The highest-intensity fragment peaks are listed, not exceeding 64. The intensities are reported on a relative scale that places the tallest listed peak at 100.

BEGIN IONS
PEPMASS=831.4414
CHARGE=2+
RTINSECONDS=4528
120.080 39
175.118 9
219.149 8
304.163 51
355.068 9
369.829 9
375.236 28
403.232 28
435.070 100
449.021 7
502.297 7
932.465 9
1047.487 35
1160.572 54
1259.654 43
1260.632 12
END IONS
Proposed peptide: VGFVVLDEADTLLDR
Assignment confidence: 99%
Alternative assignments: none
Precursor error: +0.6 ppm; Matched intensity: 68%; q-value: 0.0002; Source protein: ATP-dependent RNA helicase MRH4, mitochondrial (MRH4, P53166); Organism: Saccharomyces cerevisiae; Precursor neutral mass: 1660.868 Da
Peaks accounted for: 120.080: immonium F, 175.118: y1+, 304.163: b3+, 375.236: a4+, 403.232: b4+, 502.297: b5+, 932.465: y8+, 1047.487: y9+, 1160.572: y10+, 1259.654: b12+

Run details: The sample material stems from Saccharomyces cerevisiae. The sample: strain: BY4741; material: cells; genotype: MAK3-protein A tagged; treatment: bait Mak3p (NatC); extract: IgG affinity purification of translating ribosomes (sel-TRAP). Digested with trypsin. Tandem mass spectra were obtained on Q Exactive by means of HCD fragmentation.